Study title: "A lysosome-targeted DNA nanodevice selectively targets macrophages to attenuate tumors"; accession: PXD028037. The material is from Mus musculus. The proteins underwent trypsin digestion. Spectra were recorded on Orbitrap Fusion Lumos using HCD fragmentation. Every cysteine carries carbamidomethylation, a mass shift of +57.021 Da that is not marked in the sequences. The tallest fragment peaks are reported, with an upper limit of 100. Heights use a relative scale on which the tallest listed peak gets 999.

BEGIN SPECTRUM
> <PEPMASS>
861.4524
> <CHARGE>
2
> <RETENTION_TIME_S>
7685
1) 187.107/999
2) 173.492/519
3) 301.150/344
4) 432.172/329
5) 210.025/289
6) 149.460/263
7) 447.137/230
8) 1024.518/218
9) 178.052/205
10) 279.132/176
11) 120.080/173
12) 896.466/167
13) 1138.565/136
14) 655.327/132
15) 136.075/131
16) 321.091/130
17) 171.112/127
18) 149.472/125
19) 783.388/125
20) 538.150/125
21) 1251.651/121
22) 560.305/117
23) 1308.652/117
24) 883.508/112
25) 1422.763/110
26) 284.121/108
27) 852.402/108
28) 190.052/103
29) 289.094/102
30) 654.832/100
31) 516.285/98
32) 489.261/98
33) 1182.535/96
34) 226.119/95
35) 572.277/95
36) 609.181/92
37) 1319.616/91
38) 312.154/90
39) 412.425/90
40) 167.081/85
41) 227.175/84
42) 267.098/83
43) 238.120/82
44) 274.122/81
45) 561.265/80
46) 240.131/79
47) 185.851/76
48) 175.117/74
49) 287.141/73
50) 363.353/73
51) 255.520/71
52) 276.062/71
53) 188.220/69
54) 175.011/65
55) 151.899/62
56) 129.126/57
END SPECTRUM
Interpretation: FQEHLQLQNLGINPA - very strong
PTMs: none
Chemical formula: C77H120N22O23
Calculated mass: 1720.8897 Da
Mass error: +0.3 ppm
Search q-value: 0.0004
Precursor neutral mass: 1720.890 Da
Termini: one end was not made by the enzyme
Peak assignments:
187.107 → y2
301.150 → y3
1024.518 → b8
120.080 → immonium F
896.466 → b7
1138.565 → b9
655.327 → b5
783.388 → b6
1251.651 → b10
1308.652 → b11
284.121 → y3-NH3
654.832 → b11 2+
561.265 → b9-NH3 2+